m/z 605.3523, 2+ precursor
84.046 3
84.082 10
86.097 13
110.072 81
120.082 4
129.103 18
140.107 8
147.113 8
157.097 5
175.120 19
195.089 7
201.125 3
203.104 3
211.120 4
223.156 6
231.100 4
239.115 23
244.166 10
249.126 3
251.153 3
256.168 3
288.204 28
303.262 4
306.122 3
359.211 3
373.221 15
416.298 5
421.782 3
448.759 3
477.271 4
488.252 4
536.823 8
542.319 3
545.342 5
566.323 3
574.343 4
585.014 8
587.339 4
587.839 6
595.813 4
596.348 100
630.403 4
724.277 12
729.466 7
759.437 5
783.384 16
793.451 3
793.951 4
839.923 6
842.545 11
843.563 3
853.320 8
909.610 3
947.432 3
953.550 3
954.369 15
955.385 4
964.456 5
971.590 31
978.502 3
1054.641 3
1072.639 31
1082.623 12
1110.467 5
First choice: HTELK[Propionyl]EKLR
Assignment confidence: very likely, 90%
Other contenders: none in contention
PTMs: propionylation on K5 | Share of listed intensity explained: 60% | Cleavages seen: 8 of 8 | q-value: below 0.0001 | Protein match: Alpha-2-macroglobulin receptor-associated protein (LRPAP1, P30533) | Residues: 221-229 | Species: Homo sapiens | Stretches of unproven order: none
Peak labels: 84.05 (E-H2O immonium) | 84.08 (K-NH3 immonium) | 86.10 (L/I immonium) | 110.07 (H immonium) | 175.12 (y1) | 203.10 (TE-CO internal) | 211.12 (a2) | 231.10 (TE internal) | 239.12 (b2) | 288.20 (y2) | 416.30 (y3) | 421.78 (y6 2+) | 536.82 (y8 2+) | 545.34 (y4) | 596.35 (prec-H2O 2+) | 729.47 (y5) | 842.55 (y6) | 971.59 (y7) | 1072.64 (y8)

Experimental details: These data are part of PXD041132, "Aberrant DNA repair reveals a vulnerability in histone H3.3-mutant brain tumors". Organism(s): Homo sapiens. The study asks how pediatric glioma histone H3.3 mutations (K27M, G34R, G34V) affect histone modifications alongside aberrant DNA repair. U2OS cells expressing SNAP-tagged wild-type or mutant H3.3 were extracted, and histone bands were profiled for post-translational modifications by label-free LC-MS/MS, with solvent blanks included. Experimental condition: strain: U2OS; material: cells (histone gel bands from total extract). The protein sample was treated with trypsin for digestion. The mass spectrometer used was Q Exactive HF, with HCD as the fragmentation method.